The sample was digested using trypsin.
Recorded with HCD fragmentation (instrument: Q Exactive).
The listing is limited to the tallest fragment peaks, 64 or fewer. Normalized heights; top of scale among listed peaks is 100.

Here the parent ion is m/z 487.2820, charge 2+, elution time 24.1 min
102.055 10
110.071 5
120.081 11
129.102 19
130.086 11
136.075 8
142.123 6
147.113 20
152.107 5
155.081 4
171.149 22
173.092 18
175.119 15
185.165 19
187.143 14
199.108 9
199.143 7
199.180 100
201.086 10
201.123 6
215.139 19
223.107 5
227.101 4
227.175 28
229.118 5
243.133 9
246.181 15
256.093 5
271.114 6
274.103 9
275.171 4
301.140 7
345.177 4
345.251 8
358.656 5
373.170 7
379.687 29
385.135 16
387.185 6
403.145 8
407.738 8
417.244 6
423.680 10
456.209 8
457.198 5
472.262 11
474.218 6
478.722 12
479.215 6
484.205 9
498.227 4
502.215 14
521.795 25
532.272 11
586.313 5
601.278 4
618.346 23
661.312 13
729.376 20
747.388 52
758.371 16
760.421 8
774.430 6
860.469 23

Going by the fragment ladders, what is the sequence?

For the precursor at m/z 487.2820 in charge state 2+, the neutral mass is 972.549 Da.

Start at 19.018 (water plus a proton) and follow the y series from the C-terminus:
y1 147.113: +128.095 = K
y2 246.181: +99.068 = V
y3 345.251: +99.070 = V
y(n) 618.346: +273.095 = tentatively C(+57.02) + L/I, or S + W, order unknown
y(n) 747.388: +129.042 = E
y(n) 860.469: +113.081 = L/I
Beyond the last y ion, up to the whole peptide (MH+): 113.09 = L/I

These singly charged ions give only part of the sequence: LLE[gap 273.095]VVK. Leu and Ile weigh the same, so both are written L.

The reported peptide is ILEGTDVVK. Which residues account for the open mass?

273.095: GTD, 273.096 by calculation
Whole peptide: calculated 972.549 Da, measured 972.549.

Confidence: very strong
Assigned peaks: 102.06 -> immonium E | 129.10 -> y1-H2O | 130.09 -> y1-NH3 | 147.11 -> y1 | 199.18 -> a2 | 227.18 -> b2 | 246.18 -> y2 | 256.09 -> int(GTD-H2O) | 274.10 -> int(GTD) | 345.25 -> y3 | 373.17 -> int(GTDV) | 403.15 -> int(EGTD) | 618.35 -> y6 | 729.38 -> y7-H2O | 747.39 -> y7 | 860.47 -> y8